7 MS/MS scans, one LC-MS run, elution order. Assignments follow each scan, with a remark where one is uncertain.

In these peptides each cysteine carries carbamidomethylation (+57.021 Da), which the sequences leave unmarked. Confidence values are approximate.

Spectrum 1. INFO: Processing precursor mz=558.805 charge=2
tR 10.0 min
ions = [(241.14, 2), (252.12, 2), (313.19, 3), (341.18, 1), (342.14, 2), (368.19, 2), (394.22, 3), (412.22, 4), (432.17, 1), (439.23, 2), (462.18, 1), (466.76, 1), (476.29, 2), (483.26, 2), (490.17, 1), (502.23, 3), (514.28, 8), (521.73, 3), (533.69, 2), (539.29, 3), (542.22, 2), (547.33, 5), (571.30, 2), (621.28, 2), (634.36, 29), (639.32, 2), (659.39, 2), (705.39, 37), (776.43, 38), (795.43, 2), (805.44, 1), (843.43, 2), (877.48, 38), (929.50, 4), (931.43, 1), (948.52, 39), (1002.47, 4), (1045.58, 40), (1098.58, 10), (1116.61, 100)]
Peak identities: 476.29 (y4); 547.33 (y5 +A); 634.36 (y6 +S); 705.39 (y7 +A); 776.43 (y8 +A); 877.48 (y9 +T); 948.52 (y10 +A); 1045.58 (y11 +P); 341.18 (b4); 412.22 (b5 +A); 483.26 (b6 +A); 514.28 (y11-H2O^2); 394.22 (b5-H2O); 1116.61 (precursor)
Match: APATAASASLTR
P(correct): 99%
Order not shown by the fragments: S9-R12

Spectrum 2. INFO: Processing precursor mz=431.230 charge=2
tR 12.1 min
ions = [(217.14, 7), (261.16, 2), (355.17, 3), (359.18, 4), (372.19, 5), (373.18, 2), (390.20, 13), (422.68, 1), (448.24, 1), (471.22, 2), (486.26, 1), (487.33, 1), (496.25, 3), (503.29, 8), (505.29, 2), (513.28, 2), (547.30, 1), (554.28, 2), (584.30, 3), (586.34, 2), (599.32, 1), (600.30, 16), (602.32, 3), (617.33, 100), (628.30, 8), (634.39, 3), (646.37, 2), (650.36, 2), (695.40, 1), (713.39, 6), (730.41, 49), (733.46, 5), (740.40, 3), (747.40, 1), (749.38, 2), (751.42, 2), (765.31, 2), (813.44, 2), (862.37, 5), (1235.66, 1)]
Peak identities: 261.16 (y2 +NK); 390.20 (y3 +E); 503.29 (y4 +I); 617.33 (y5 +N); 730.41 (y6 +I); 359.18 (b3 +MIN); 372.19 (y3-H2O); 486.26 (y4-NH3); 599.32 (y5-H2O); 600.30 (y5-NH3); 713.39 (y6-NH3); 217.14 (a2)
Match: MINIENK
P(correct): 98%
Protein's organism: Phytophthora nicotianae | Order not shown by the fragments: N6-K7

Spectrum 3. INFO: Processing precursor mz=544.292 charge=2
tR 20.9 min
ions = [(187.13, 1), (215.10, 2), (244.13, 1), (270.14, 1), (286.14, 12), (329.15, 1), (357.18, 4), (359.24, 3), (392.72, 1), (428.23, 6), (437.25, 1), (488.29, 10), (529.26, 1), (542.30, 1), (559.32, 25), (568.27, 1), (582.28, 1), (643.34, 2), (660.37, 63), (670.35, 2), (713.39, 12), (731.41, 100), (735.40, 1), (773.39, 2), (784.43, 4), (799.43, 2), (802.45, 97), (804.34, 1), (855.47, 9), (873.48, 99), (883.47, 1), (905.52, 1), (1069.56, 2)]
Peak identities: 359.24 (y3 +ALR); 488.29 (y4 +E); 559.32 (y5 +A); 660.37 (y6 +T); 731.41 (y7 +A); 802.45 (y8 +A); 873.48 (y9 +A); 215.10 (b2 +DV); 286.14 (b3 +A); 357.18 (b4 +A); 529.26 (b6 +AT); 542.30 (y5-NH3); 643.34 (y6-NH3); 713.39 (y7-H2O); 784.43 (y8-H2O); 392.72 (y8-H2O^2); 855.47 (y9-H2O); 244.13 (int AAT)
Match: DVAAATAEALR
P(correct): 99%
Order not shown by the fragments: D1-V2, A9-R11

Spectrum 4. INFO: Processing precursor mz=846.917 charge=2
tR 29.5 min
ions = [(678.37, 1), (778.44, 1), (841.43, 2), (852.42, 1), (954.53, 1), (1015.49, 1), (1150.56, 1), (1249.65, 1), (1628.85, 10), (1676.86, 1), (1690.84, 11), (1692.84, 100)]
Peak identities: 841.43 (y7); 852.42 (b9); 1015.49 (b10 +Y); 1692.84 (precursor)
Match: GAGTSDHLLYSVLM(+15.99)GR
P(correct): 60%

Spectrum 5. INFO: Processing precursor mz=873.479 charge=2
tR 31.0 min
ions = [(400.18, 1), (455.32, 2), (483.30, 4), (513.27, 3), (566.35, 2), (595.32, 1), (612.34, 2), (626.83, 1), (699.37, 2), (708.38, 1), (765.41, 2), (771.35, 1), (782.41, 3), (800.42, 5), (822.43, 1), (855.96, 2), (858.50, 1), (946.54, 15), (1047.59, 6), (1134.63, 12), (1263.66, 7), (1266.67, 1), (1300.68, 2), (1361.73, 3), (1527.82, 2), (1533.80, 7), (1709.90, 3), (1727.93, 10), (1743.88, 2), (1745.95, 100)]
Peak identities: 946.54 (y9); 1047.59 (y10 +T); 1134.63 (y11 +S); 1263.66 (y12 +E); 1533.80 (y15 +GNV); 483.30 (b5); 612.34 (b6 +E); 699.37 (b7 +S); 800.42 (b8 +T); 595.32 (b6-NH3); 782.41 (b8-H2O); 1745.95 (precursor)
Match: LVGNVESTPNVAAYLAK
P(correct): 90%
Order not shown by the fragments: L1-V2, G3-V5, P9-K17

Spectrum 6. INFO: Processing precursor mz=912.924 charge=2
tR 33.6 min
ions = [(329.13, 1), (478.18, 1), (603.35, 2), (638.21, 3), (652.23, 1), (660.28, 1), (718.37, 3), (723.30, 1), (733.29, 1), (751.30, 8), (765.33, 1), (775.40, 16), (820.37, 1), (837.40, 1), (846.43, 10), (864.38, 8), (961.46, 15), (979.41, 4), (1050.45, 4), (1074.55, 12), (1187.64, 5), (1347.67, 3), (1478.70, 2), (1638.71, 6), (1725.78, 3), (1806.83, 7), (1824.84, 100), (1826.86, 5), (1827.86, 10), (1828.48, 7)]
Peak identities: 603.35 (y5); 718.37 (y6 +D); 775.40 (y7 +G); 846.43 (y8 +A); 961.46 (y9 +D); 1074.55 (y10 +L); 1187.64 (y11 +I); 1347.67 (y12 +C); 1478.70 (y13 +M); 1725.78 (y15 +SC); 478.18 (b4); 638.21 (b5 +C); 751.30 (b6 +I); 864.38 (b7 +L); 979.41 (b8 +D); 1050.45 (b9 +A); 329.13 (b3-H2O); 733.29 (b6-H2O); 723.30 (a6); 1824.84 (precursor)
Match: VSCMCILDAGDSDILR
P(correct): 99%
Protein's organism: Phytophthora nicotianae | Order not shown by the fragments: S2-C3, S12-R16

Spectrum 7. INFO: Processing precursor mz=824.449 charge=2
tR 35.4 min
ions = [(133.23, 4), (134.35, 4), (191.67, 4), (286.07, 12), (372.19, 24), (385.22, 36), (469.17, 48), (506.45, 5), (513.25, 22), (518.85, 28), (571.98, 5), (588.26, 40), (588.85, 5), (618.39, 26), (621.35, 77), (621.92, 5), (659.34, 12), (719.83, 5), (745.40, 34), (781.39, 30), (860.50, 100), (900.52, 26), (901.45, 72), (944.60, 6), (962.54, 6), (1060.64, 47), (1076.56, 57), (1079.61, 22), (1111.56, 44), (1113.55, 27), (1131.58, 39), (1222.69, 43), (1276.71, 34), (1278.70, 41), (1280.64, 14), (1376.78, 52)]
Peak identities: 618.39 (y6); 860.50 (y8 +EL); 1060.64 (y10 +VT); 1276.71 (y12 +SE); 372.19 (b4); 588.26 (b6 +SE); 1111.56 (b11-H2O)
Match: NSAVSEVTELVLTGTK
P(correct): 90%
Order not shown by the fragments: N1-V4, S5-E6, V7-T8, E9-L10, V11-K16

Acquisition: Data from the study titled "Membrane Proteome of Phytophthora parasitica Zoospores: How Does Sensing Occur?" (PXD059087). Sampled organism(s): Phytophthora nicotianae. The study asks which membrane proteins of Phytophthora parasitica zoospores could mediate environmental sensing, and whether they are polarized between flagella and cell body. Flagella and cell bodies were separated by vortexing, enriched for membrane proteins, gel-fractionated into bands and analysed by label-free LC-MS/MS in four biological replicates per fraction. Protein digestion was performed with trypsin. The instrument was timsTOF Pro.